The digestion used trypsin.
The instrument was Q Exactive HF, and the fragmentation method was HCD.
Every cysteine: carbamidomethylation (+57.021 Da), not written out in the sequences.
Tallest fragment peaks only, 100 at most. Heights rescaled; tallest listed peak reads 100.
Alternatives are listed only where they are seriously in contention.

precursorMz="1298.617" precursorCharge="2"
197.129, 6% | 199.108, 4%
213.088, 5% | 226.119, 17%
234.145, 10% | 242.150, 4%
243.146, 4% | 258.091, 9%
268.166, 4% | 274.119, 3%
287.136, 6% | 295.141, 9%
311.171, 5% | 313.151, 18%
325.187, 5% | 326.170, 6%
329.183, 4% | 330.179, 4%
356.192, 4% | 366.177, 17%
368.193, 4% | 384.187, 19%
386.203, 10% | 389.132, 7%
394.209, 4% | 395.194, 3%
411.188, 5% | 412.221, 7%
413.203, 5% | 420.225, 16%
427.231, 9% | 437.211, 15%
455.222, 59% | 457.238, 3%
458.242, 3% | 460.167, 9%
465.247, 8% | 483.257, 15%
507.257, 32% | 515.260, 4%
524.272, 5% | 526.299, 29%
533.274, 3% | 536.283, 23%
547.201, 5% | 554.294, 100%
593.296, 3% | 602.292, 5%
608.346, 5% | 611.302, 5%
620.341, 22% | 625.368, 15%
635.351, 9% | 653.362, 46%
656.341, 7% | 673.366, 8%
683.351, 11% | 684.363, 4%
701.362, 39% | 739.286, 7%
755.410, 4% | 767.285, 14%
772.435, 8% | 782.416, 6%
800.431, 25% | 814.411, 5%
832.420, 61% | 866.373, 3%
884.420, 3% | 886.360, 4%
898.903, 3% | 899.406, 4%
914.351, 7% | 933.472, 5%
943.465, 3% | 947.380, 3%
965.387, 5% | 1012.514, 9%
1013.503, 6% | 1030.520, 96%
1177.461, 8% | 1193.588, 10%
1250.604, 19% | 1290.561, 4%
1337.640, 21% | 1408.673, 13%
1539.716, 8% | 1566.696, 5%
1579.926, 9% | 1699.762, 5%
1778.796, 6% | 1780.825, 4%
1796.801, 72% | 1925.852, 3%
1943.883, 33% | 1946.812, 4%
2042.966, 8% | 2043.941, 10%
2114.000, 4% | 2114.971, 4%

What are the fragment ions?
197.129 [b2]; 199.108 [internal PT]; 213.088 [internal PD]; 226.119 [internal PAG]; 234.145 [y2]; 242.150 [internal AAV]; 258.091 [internal PC]; 268.166 [b3]; 274.119 [internal SW]; 287.136 [internal AGSA]; 313.151 [internal PAGS]; 325.187 [b4]; 326.170 [internal PDI]; 329.183 [internal SAAV]; 384.187 [internal PAGSA]; 389.132 [internal PCM]; 394.209 [b5-H2O]; 411.188 [internal PTPD]; 412.221 [b5]; 413.203 [internal PDIS]; 420.225 [y3]; 455.222 [internal PAGSAA]; 460.167 [internal PCMA]; 465.247 [b6-H2O]; 483.257 [b6]; 507.257 [y4]; 524.272 [internal PTPDI]; 526.299 [a7]; 536.283 [b7-H2O]; 547.201 [internal PCMAS]; 554.294 [b7]; 611.302 [internal PTPDIS]; 620.341 [y5]; 625.368 [a8]; 635.351 [b8-H2O]; 653.362 [b8]; 772.435 [a9]; 782.416 [b9-H2O]; 800.431 [b9]; 814.411 [y7-H2O]; 832.420 [y7]; 898.903 [y16(2+)]; 899.406 [y16(2+) iso1]; 933.472 [y8]; 1012.514 [y9-H2O]; 1013.503 [y9-NH3]; 1030.520 [y9]; 1193.588 [y10]; 1250.604 [y11]; 1337.640 [y12]; 1408.673 [y13]; 1539.716 [y14]; 1566.696 [b16]; 1699.762 [y15]; 1778.796 [y16-H2O]; 1796.801 [y16]; 1925.852 [y17-H2O]; 1943.883 [y17]

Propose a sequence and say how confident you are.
{"VPAGSAAVFPCMASGYPTPDISWSK": "high"}

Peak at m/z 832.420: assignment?
m/z 832.420 is assigned as y7, that is, the last 7 residues (PDISWSK), charge 1+.